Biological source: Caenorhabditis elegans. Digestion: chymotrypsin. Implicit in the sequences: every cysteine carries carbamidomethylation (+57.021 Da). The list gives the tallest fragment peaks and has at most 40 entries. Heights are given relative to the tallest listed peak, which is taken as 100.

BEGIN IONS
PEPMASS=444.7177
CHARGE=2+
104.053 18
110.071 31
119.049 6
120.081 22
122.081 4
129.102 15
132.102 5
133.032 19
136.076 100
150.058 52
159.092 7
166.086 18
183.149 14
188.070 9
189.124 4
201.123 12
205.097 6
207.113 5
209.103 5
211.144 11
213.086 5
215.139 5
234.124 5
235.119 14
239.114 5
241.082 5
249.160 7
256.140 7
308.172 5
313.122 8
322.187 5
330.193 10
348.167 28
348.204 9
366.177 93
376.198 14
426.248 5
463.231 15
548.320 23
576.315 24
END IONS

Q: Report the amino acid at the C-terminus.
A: M, methionine.

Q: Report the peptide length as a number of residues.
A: 7 amino acid residues.

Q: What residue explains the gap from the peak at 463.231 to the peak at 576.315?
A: Gap: 113.084 | Match: leucine or isoleucine (L/I) | Residue mass: 113.084

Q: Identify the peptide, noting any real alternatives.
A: DLHPIYM - 0.95

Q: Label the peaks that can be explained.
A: 104.053 = Imm-M | 110.071 = Imm-H | 136.076 = Imm-Y | 150.058 = y1 | 183.149 = int(PI-CO) | 201.123 = a2 | 211.144 = int(PI) | 235.119 = int(HP) | 313.122 = y2 | 348.167 = b3-H2O | 348.204 = int(LHP) | 366.177 = b3 | 463.231 = b4 | 548.320 = a5 | 576.315 = b5

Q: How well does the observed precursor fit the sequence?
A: The calculated m/z comes out at 444.7178, for an error of -0.3 ppm.

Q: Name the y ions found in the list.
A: y1 and y2.

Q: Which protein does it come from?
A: Putative phospholipase B-like 3 (Y54F10AM.8, Q9BL07), residues 194 to 200.

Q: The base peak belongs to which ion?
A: mz=136.076; ion=Imm-Y; description=the immonium ion of tyrosine